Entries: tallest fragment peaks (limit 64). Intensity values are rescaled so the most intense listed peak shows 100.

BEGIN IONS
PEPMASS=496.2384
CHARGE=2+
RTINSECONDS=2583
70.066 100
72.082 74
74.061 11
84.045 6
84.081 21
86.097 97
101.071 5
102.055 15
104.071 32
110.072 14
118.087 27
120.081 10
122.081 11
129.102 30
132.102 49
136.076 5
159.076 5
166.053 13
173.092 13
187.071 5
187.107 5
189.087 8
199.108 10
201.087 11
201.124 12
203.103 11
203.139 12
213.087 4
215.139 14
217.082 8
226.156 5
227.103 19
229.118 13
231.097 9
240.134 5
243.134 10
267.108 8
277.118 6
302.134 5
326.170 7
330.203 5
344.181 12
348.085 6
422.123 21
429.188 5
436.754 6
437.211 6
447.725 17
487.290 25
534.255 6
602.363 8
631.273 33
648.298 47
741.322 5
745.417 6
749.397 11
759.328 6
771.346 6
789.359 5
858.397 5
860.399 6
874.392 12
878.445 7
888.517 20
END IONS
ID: KEFENPEV
Assignment confidence: 0.90
Mods: none
Chemical formula: C44H66N10O16
Monoisotopic mass: 990.4658 Da
Precursor mass error: -3.6 ppm
Cleavages seen: 3 of 7
Fragment annotation: imm(P) = 70.066 | imm(V) = 72.082 | imm(E-H2O) = 84.045 | imm(K-NH3) = 84.081 | imm(E) = 102.055 | y1 = 118.087 | imm(F) = 120.081 | y2-H2O = 229.118 | b2-H2O = 240.134 | y3-H2O = 326.170 | y3 = 344.181 | b7-NH3++ = 429.188 | b4 = 534.255 | b5-NH3 = 631.273 | b5 = 648.298 | b7 = 874.392

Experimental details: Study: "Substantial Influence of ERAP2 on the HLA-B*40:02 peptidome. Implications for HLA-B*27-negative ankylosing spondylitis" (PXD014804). The sample originates from Homo sapiens. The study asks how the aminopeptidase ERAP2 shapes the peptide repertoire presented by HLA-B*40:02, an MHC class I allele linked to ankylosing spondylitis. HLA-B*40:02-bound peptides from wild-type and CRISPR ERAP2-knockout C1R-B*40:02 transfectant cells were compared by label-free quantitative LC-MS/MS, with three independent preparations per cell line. Experimental condition: strain: HMy2.C1R transfected with HLA-B*40:02; material: B lymphoblastoid cells; extract: HLA class I-bound peptides (W6/32 immunoaffinity, acid elution). Digestion enzyme: none used. Setup: Q Exactive, HCD.